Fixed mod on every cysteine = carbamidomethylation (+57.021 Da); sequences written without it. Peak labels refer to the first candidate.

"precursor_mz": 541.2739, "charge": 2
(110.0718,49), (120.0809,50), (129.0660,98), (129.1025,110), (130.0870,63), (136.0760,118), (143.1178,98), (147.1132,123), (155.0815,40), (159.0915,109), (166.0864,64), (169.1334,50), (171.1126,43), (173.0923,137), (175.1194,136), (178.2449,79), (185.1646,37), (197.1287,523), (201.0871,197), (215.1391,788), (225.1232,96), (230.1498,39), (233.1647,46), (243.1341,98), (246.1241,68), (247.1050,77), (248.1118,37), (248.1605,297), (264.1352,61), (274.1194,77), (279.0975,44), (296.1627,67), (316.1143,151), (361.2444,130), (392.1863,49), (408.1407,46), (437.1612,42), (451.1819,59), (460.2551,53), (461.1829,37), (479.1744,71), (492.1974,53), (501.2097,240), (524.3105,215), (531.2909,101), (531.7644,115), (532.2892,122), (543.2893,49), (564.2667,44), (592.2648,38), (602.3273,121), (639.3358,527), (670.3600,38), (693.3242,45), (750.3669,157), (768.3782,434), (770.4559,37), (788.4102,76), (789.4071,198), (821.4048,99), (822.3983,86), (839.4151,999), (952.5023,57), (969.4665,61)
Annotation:
y1-H2O+	129.1025
y1-NH3+	130.0870
Y immonium	136.0760
y1+	147.1132
int AE-CO	173.0923
int AE	201.0871
a2+	215.1391
b2-H2O+	225.1232
y2-H2O+	230.1498
b2+	243.1341
y2+	248.1605
int DY	279.0975
b3-H2O+	296.1627
int AED	316.1143
y3+	361.2444
int EDY	408.1407
int AEDY	479.1744
y4+	524.3105
y5+	639.3358
y6-H2O+	750.3669
y6+	768.3782
y7-H2O+	821.4048
y7+	839.4151
y8+	952.5023
Peptide matches:
1. EIAEDYLTK	very high, 99%
PTMs: none | Formula: C48H76N10O18 | Calculated monoisotopic mass: 1080.5339 Da | Precursor error: -0.6 ppm | Bond coverage: 8 of 8 | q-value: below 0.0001 | Protein: DUF1700 domain-containing protein (Moth_2349, Q2RG04) | Taxon: Moorella thermoacetica | Measured neutral mass: 1080.533 Da | Residues whose order the peaks leave open: none
Likely interfering peptide: QYWAAAVDR (2+), giving y1+ 175.1194, y4+ 460.2551, y5+ 531.2909, y6+ 602.3273, y7+ 788.4102

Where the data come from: Derived from Moorella thermoacetica ATCC 39073. The sample: strain: ATCC 39073. The enzyme used for digestion was trypsin. Instrument = Orbitrap Fusion Lumos; fragmentation = HCD.